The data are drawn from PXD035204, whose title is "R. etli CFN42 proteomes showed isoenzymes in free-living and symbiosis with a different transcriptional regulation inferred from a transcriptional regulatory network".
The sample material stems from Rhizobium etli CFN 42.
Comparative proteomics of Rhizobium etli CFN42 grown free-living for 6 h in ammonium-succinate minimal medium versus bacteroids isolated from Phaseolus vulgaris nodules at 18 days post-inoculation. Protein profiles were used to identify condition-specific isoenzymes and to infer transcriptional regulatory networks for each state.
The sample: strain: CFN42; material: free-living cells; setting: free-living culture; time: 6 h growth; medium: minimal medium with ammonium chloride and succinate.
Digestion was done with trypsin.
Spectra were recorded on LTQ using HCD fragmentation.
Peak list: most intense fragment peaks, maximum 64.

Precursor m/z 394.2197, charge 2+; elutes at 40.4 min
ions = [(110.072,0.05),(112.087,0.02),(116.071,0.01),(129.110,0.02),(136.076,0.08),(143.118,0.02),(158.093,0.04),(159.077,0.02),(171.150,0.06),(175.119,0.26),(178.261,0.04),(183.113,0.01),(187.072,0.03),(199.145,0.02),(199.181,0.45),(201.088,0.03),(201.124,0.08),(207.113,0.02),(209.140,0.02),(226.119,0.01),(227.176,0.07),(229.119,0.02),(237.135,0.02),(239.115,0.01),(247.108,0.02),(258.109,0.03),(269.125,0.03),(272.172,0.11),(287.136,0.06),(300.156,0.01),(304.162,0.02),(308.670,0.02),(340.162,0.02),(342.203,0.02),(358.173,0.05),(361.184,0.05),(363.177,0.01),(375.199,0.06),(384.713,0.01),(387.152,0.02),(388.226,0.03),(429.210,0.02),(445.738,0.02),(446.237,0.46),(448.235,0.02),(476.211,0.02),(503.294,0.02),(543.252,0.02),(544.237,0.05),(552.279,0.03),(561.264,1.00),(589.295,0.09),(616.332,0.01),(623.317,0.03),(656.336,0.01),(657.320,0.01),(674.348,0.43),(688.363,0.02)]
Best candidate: ILDAAER (very high)
Chemical formula: C33H58N10O12
Monoisotopic mass: 786.4236 Da
Mass error: +1.6 ppm
Backbone bonds with an ion: 6 of 6
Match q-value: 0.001
Interpreted peaks: 561.264 [y5] | 446.237 [y4] | 199.181 [a2] | 674.348 [y6] | 175.119 [y1] | 201.124 [int LD-CO] | 227.176 [b2] | 375.199 [y3] | 287.136 [y2-NH3] | 358.173 [y3-NH3] | 544.237 [y5-NH3] | 158.093 [y1-NH3] | 187.072 [int DA] | 258.109 [int DAA] | 201.088 [int AE] | 229.119 [int LD] | 304.162 [y2] | 342.203 [b3] | 543.252 [y5-H2O] | 387.152 [int DAAE] | 429.210 [y4-NH3] | 159.077 [int DA-CO] | 112.087 [immonium R-NH3] | 300.156 [int LDA] | 657.320 [y6-NH3] | 656.336 [y6-H2O]